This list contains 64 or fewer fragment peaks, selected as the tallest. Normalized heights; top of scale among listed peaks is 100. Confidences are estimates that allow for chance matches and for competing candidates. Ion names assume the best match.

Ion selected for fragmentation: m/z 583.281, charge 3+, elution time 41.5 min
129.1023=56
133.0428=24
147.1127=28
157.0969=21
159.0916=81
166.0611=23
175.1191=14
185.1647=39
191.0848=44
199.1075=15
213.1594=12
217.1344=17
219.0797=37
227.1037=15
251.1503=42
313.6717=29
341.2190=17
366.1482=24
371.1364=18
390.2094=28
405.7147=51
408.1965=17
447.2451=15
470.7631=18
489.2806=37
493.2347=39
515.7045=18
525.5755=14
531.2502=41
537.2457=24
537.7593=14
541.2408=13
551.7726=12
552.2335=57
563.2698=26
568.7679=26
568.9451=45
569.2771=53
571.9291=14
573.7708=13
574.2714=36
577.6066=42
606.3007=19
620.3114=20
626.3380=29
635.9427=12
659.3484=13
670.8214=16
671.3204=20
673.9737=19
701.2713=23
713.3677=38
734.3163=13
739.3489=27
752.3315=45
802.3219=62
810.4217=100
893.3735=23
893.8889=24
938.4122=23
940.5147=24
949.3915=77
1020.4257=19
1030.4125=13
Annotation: y1 +R (175.1191) | y3 +SQ (390.2094) | y4 +V (489.2806) | y5 +H (626.3380) | y5^2 (313.6717) | y6 +S (713.3677) | y7 +P (810.4217) | y7^2 (405.7147) | y10^2 +SQW (606.3007) | y11^2 +E (670.8214) | y12^2 +H (739.3489) | y12^3 (493.2347) | y13^3 +N (531.2502) | b1 +(carb)-I (157.0969) | b3 +NH (408.1965) | b4 +E (537.2457) | b6 +SQ (752.3315) | b7 +W (938.4122) | b6-18 (734.3163) | a1 (129.1023) | prec-17^3 (577.6066) | imm. W (159.0916) | y11^2 13C (671.3204)
Plausible peptides:
#1 (carb)-INHESQWPSHVSQR (very strong, 99%)
Mods: carbamylation on the N-terminus; Monoisotopic mass: 1746.8186 Da; Share of listed intensity explained: 43%; Bonds covered: 11 of 13; Protein match: AT-rich interactive domain-containing protein 1B (ARID1B, Q8NFD5); Location: 1576-1589; Order not shown by the fragments: S5-Q6, S12-Q13

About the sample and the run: Material from Homo sapiens was analysed. Sample details: strain: U2OS; treatment: hydroxyurea; time: 2 h; extract: His10-SUMO-2 conjugate purification (denaturing). The digestion used trypsin. Fragmentation method: HCD.